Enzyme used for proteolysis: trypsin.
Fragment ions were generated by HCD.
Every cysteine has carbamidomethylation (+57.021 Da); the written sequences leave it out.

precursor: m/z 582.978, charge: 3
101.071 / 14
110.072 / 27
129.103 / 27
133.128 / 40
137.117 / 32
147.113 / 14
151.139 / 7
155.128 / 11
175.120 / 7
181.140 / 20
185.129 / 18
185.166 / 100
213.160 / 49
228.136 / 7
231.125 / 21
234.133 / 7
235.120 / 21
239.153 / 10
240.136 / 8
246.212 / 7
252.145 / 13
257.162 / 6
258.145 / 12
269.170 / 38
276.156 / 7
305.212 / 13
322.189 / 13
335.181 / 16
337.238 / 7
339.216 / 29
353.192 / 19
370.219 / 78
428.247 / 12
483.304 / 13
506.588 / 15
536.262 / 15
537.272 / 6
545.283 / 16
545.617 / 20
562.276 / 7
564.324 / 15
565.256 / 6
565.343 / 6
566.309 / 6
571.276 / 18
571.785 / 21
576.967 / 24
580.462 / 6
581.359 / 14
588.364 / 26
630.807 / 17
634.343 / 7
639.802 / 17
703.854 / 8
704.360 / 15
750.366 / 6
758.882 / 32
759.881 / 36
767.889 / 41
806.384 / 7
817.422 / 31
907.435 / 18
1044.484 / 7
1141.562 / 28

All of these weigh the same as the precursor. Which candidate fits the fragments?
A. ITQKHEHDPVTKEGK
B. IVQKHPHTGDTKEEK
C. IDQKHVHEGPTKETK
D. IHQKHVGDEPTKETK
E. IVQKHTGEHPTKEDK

IVQKHPHTGDTKEEK, choice B.

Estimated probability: 99%
Labelled peaks:
mz,ion
101.071,imm(Q)
110.072,imm(H)
129.103,y1-H2O+
147.113,y1+
185.166,a2+
213.160,b2+
228.136,internal-VQ
235.120,internal-HP
257.162,internal-QK
258.145,y2-H2O+
276.156,y2+
545.283,y14+++
545.617,y14+++ isotope
562.276,y10-H2O++
571.276,y10++
576.967,precursor-H2O+++
588.364,b5-H2O+
630.807,y11-H2O++
634.343,y5+
639.802,y11++
703.854,y12++
758.882,y13-H2O++
767.889,y13++
806.384,y7+
817.422,y14++
907.435,y8+
1044.484,y9+
1141.562,y10+